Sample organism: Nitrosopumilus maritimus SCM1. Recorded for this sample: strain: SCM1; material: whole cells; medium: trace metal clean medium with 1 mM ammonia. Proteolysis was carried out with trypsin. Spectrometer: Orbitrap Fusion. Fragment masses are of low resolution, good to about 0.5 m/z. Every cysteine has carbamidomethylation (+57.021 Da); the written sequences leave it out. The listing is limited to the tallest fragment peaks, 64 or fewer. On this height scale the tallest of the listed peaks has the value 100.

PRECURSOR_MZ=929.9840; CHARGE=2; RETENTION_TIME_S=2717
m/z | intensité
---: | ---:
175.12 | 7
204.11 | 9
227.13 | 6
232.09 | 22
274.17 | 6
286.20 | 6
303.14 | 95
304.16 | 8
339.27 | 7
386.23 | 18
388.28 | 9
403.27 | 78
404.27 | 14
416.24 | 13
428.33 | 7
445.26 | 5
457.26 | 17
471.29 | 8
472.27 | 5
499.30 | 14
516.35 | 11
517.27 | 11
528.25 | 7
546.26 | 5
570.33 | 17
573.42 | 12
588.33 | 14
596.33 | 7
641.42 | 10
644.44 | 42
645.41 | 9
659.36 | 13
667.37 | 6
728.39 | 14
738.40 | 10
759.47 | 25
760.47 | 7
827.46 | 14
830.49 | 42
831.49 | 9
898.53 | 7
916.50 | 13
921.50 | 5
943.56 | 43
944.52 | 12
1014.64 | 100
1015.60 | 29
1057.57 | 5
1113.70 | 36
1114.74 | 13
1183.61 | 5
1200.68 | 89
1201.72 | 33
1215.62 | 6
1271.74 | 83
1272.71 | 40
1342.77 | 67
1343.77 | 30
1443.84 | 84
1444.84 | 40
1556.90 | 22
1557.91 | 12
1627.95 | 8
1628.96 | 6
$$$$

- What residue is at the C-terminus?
  Arginine, i.e. R.

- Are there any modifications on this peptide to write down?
  No modification to report.

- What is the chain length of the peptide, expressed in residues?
  19 residues long.

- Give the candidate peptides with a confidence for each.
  {"CAALTAASVALADAGIPMR": "firm, 99%"}

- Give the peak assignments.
  m/z 175.12: y1+
m/z 204.11: a2+
m/z 232.09: b2+
m/z 286.20: b3-NH3+
m/z 303.14: b3+
m/z 386.23: y3-NH3+
m/z 388.28: a4+
m/z 403.27: y3+
m/z 404.27: y3+ isotope
m/z 416.24: b4+
m/z 499.30: b5-H2O+ or y4-NH3+
m/z 516.35: y4+
m/z 517.27: b5+
m/z 570.33: b6-H2O+
m/z 573.42: y5+
m/z 588.33: b6+
m/z 641.42: b7-H2O+
m/z 644.44: y6+
m/z 645.41: y6+ isotope
m/z 659.36: b7+
m/z 728.39: b8-H2O+
m/z 759.47: y7+
m/z 760.47: y7+ isotope
m/z 827.46: b9-H2O+
m/z 830.49: y8+
m/z 831.49: y8+ isotope
m/z 898.53: b10-H2O+
m/z 916.50: b10+
m/z 943.56: y9+
m/z 944.52: y9+ isotope
m/z 1014.64: y10+
m/z 1015.60: y10+ isotope
m/z 1113.70: y11+
m/z 1114.74: y11+ isotope
m/z 1183.61: y12-NH3+
m/z 1200.68: y12+
m/z 1201.72: y12+ isotope
m/z 1215.62: b13+
m/z 1271.74: y13+
m/z 1272.71: y13+ isotope
m/z 1342.77: y14+
m/z 1443.84: y15+
m/z 1444.84: y15+ isotope
m/z 1556.90: y16+
m/z 1557.91: y16+ isotope
m/z 1627.95: y17+
m/z 1628.96: y17+ isotope

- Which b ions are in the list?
  b2, b3, b4, b5, b6, b7, b10 and b13.

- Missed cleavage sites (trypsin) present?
  Zero.

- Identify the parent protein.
  Exosome complex component Rrp41 (rrp41, A9A5C9), residues 138 to 156.

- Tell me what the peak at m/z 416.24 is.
  m/z 416.24 is identified as b4+, representing the first 4 residues (CAAL), charge 1+.